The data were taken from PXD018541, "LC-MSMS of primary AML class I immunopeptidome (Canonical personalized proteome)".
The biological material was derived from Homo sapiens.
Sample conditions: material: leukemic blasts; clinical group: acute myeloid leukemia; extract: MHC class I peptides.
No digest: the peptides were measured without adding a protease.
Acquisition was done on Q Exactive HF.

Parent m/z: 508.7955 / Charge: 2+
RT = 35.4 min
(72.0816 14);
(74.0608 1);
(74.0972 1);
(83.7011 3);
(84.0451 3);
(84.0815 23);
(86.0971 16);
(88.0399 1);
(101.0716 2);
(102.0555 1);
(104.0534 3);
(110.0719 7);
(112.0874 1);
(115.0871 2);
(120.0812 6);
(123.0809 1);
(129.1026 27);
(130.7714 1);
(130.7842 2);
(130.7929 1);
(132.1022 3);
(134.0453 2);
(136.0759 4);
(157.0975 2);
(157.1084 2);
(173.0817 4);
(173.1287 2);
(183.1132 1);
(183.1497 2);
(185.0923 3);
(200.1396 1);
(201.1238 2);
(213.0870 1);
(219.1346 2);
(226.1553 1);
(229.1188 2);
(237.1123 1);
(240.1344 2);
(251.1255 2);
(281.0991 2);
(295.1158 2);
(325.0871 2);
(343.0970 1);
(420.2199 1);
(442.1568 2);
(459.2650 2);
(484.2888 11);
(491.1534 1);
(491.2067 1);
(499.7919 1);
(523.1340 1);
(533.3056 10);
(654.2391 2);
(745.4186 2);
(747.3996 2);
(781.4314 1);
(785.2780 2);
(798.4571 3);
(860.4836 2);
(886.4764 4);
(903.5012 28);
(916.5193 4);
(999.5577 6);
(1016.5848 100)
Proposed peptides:
1) RIVDSARSI [near certain, 99%]
Monoisotopic mass: 1015.5774 Da
Bond coverage: 5 of 8
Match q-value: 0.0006
Protein match: RNA 3'-terminal phosphate cyclase-like protein (RCL1, Q9Y2P8)
Residues: 207-215
Precursor neutral mass: 1015.576 Da
Stretches of unproven order: V3-D4, S5-R7
Ion assignments: {"precursor": 1016.5848, "imm(L/I)": 86.0971, "imm(V)": 72.0816, "b4": 484.2888, "y5": 533.3056, "y1": 132.1022, "b7": 798.4571, "y7": 747.3996, "y8": 860.4836, "y2-H2O": 201.1238, "y2": 219.1346, "precursor-H2O++": 499.7919, "imm(R-NH3)": 112.0874, "imm(D)": 88.0399, "b7-NH3": 781.4314}